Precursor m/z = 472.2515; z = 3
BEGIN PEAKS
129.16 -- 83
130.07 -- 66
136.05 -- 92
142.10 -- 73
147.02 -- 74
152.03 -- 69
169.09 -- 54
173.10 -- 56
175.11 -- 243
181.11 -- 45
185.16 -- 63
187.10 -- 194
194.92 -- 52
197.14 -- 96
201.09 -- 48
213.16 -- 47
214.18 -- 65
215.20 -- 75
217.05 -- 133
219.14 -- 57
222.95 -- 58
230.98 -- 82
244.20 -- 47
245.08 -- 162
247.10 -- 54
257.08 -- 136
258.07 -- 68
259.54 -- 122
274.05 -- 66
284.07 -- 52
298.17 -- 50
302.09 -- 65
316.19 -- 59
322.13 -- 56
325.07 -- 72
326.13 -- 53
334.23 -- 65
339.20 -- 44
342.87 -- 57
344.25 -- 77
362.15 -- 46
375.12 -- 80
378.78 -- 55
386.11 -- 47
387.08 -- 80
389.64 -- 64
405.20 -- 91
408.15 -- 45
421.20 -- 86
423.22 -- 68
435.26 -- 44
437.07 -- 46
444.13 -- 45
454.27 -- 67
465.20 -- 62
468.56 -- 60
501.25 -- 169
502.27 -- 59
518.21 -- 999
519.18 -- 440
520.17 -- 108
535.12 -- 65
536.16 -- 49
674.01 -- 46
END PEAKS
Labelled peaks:
136.05  immonium Y
175.11  y1
187.10  a2
197.14  b2-H2O
215.20  b2
257.08  y2-NH3
302.09  b3
421.20  y3
465.20  b4
501.25  y4-NH3
502.27  y4-NH3 iso1
518.21  y4
519.18  y4 iso1
Hits:
1. LTSYAM[+15.9949]TIPFVR - 99%
Calculated monoisotopic mass: 1413.7326 Da | From protein: Trifunctional enzyme subunit alpha, mitochondrial (Hadha, Q64428) | Residues: 268-279 | Residues whose order the peaks leave open: L1-T2, A5-I8, F10-V11

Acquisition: The sample originates from Rattus norvegicus. Sample details: strain: Sprague Dawley; material: ventral tegmental area tissue; extract: RIPA lysate, SDS-PAGE in-gel trypsin digest. Spectrometer: Orbitrap Fusion Lumos. The fragment scans are low resolution (about ±0.5 m/z).